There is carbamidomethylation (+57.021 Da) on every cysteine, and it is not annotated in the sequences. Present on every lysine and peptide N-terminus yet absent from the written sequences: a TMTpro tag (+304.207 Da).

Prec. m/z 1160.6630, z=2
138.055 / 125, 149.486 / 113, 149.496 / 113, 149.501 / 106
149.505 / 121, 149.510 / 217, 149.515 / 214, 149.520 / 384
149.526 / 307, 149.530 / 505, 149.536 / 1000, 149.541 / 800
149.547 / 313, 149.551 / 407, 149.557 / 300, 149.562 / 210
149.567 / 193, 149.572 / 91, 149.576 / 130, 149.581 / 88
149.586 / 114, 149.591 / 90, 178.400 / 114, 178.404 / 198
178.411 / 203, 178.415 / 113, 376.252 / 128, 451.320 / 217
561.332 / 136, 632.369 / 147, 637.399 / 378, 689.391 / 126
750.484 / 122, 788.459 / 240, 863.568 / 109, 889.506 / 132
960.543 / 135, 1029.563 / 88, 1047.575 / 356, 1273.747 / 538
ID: AANAGVTASPPTDLIWK [near certain, 99%]
Mods: only the fixed ones
Molecular formula: C93[13C]14H172N22[15N]4O30
Theoretical neutral mass: 2319.3084 Da
Mass error: +1.3 ppm
Share of listed intensity explained: 30%
Backbone bonds with an ion: 12 of 16
Observed mass: 2319.311 Da
Labelled peaks:
b1 376.252
y1 451.320
b3 561.332
b4 632.369
y2 637.399
b5 689.391
y3 750.484
b6 788.459
y4 863.568
b7 889.506
b8 960.543
b9-H2O 1029.563
b9 1047.575
y8 1273.747

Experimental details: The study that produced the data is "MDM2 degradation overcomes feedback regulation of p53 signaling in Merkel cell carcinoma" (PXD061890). The sample derives from Homo sapiens. Protein cleavage by trypsin. Fragment spectra were generated by HCD and measured on Orbitrap Fusion Lumos.